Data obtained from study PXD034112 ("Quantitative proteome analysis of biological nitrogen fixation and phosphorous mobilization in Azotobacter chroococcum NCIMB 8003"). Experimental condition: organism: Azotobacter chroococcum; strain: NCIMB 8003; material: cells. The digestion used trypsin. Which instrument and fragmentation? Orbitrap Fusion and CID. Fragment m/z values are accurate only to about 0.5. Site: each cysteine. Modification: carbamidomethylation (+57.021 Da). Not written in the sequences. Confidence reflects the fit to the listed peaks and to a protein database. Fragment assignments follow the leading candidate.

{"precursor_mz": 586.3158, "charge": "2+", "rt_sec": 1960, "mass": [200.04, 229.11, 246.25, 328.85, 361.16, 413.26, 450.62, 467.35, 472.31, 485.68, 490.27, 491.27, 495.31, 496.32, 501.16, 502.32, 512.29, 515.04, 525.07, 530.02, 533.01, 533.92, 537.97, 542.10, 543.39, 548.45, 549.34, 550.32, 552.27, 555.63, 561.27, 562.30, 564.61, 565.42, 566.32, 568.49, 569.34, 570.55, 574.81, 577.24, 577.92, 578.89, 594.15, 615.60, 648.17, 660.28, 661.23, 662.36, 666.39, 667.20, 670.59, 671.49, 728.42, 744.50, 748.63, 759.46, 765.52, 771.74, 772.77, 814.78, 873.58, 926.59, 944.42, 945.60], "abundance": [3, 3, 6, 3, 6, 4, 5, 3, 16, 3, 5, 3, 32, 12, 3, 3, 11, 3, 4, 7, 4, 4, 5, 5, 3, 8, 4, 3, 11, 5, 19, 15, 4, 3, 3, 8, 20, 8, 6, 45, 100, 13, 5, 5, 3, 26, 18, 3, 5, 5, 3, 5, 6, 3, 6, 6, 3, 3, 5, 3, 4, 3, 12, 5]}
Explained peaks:
y2	246.25
y3	361.16
y4	490.27
y5	561.27
y6	660.28
y7	759.46
y9	944.42
b4	413.26
b5	512.29
y2-NH3	229.11
y4-H2O	472.31
b5-NH3	495.31
prec-H2O++	577.24
b5-NH3 13C	496.32
y9 13C	945.60
Leading candidate: QVANVVAEDAR 99%
Monoisotopic mass: 1170.5993 Da
Mass error: +15.1 ppm
Matched intensity: 37%
Precursor neutral mass: 1170.617 Da